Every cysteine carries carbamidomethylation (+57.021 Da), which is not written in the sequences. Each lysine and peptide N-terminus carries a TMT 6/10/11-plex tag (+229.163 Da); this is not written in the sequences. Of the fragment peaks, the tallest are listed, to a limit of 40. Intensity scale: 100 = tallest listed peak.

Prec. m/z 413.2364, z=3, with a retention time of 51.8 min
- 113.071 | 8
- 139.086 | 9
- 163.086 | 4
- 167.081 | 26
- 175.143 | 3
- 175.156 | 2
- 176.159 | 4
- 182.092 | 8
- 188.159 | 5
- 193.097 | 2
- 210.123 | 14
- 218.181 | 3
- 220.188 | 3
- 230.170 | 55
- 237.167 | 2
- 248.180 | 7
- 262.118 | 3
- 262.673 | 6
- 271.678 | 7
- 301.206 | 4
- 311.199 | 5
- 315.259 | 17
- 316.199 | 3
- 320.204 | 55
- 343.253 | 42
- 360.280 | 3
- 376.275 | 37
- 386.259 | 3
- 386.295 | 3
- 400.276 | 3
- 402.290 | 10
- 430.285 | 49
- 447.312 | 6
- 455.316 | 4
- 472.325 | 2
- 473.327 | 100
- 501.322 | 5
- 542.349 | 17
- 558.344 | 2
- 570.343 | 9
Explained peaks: 376.275 = y1; 473.327 = y2; 237.167 = y2^2; 343.253 = b1; 430.285 = b2; 501.322 = b3; 455.316 = y2-18; 320.204 = y4-98^2; 570.343 = b4-98; 315.259 = a1; 402.290 = a2; 230.170 = tag ion
Candidates:
- LSAS(+79.97)PPK 95%
- LSAPS(+79.97)PK 5%
The order of two neighbouring residues is in doubt.
Calculated mass: 1236.6885 Da | Source protein: Ubiquitin carboxyl-terminal hydrolase 33 (USP33, Q8TEY7) | Location: 436-442 | Taxon: Homo sapiens | Neutral mass: 1236.687 Da | Order taken from the database: S4-P5

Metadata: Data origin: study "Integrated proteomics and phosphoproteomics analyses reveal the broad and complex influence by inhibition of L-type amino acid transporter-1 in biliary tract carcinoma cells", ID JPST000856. Species: Homo sapiens. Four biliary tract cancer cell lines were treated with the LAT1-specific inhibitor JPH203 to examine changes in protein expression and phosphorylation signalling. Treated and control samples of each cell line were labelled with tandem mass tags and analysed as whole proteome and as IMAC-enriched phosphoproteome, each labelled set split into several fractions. Digestion: trypsin. What were the spectra measured on? Q Exactive.